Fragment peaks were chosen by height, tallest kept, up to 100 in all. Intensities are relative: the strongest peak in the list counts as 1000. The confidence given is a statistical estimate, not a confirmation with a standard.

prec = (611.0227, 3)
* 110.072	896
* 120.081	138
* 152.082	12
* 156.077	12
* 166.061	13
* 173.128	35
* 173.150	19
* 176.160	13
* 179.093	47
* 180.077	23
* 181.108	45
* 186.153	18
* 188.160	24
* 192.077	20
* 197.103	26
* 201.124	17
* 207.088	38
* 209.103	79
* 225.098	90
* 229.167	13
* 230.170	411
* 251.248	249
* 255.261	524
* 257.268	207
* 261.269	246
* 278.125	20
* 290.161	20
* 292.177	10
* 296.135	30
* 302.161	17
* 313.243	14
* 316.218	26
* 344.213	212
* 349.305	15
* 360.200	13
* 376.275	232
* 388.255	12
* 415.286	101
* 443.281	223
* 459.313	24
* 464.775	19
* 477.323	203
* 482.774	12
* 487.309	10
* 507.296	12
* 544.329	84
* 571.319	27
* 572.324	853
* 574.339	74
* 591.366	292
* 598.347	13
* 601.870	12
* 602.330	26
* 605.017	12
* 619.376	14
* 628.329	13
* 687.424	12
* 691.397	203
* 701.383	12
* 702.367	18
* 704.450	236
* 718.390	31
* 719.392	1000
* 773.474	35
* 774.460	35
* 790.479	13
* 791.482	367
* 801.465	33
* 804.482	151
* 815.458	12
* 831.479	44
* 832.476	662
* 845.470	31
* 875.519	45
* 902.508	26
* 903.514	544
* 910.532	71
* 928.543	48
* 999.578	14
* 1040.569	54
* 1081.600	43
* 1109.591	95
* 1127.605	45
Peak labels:
y1+: 376.28
y2+: 477.32
y3+: 591.37
y4+: 704.45
y5+: 791.48
y6+: 928.54
y6++: 464.78
y7+: 999.58
b1+: 344.21
b2+: 443.28
b3+: 572.32
b4+: 719.39
b5+: 832.48
b6+: 903.51
b7+: 1040.57
b8+: 1127.61
y2-H2O+: 459.31
y3-NH3+: 574.34
y4-NH3+: 687.42
y5-H2O+: 773.47
y5-NH3+: 774.46
y6-H2O+: 910.53
b4-H2O+: 701.38
b4-NH3+: 702.37
b5-NH3+: 815.46
b8-H2O+: 1109.59
a1+: 316.22
a2+: 415.29
a3+: 544.33
a4+: 691.40
a5+: 804.48
a6+: 875.52
parent-H2O+++: 605.02
internal SL-CO: 173.13
internal AH-CO: 181.11
internal HS-CO: 197.10
internal SL: 201.12
internal HS-H2O: 207.09
internal AH: 209.10
internal HS: 225.10
internal AHS-H2O: 278.13
internal AHS: 296.14
immonium H: 110.07
immonium F: 120.08
tag ion: 230.17
Best hit: [+229.1629]-NVEFLAHSLNTK[+229.1629] (secure, 99%)
PTMs: a TMT 6/10/11-plex tag on the N-terminus and a TMT 6/10/11-plex tag on K12
Calculated mass: 1830.0405 Da
Precursor error: +3.1 ppm
Explained intensity: 80%
Order not fixed by the main ion series: none

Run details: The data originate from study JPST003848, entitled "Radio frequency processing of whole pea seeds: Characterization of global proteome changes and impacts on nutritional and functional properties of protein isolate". Origin (species): Lathyrus oleraceus subsp. oleraceus. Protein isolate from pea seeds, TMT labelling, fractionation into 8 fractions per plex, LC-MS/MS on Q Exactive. The sample: material: seed protein isolate. Protein cleavage by trypsin. Spectra from Q Exactive.